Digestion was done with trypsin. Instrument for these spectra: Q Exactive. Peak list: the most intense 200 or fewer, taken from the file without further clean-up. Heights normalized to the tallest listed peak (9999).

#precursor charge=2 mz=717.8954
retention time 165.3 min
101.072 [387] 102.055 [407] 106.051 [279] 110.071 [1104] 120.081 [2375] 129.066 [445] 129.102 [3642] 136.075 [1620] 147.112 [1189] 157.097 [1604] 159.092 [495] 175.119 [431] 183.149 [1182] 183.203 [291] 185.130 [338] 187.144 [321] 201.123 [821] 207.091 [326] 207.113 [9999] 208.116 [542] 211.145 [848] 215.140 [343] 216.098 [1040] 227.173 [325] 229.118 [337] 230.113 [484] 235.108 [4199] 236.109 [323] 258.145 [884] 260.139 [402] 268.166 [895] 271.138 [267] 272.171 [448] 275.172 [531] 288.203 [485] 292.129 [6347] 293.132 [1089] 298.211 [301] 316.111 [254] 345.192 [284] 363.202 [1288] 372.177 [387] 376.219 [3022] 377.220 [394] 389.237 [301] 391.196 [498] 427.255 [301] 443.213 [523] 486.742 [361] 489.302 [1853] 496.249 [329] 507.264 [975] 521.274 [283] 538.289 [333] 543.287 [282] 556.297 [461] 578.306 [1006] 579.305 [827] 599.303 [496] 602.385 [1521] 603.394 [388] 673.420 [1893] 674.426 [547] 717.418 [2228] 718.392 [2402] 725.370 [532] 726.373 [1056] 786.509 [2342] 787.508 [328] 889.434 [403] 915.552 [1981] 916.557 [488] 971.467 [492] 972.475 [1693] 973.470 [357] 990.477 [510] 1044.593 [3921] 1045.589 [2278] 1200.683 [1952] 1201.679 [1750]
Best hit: SFGVEELALLTQK
Confidence: 0.99
Alternatives: none
PTMs: none
Molecular formula: C65H107N15O21
Monoisotopic mass: 1433.7766 Da
Precursor mass error: -0.2 ppm
Precursor neutral mass: 1433.776 Da
Order not shown by the fragments: S1-F2
Assignments:
101.072  imm. Q
102.055  imm. E
120.081  imm. F
129.102  y1-H2O
147.112  y1
157.097  int. GV
185.130  int. LA
187.144  int. LT-CO
201.123  int. VE-CO
207.113  a2
208.116  a2+i
215.140  int. LT
227.173  int. LL
229.118  int. VE
230.113  int. TQ
235.108  b2
236.109  b2+i
258.145  y2-NH3
275.172  y2
292.129  b3
293.132  b3+i
298.211  int. LAL
363.202  a4
372.177  int. EEL
376.219  y3
377.220  y3+i
391.196  b4
427.255  int. ELAL
443.213  int. EELA
489.302  y4
602.385  y5
603.394  y5+i
673.420  y6
674.426  y6+i
786.509  y7
787.508  y7+i
915.552  y8
916.557  y8+i
1044.593  y9
1045.589  y9+i
1200.683  y11
1201.679  y11+i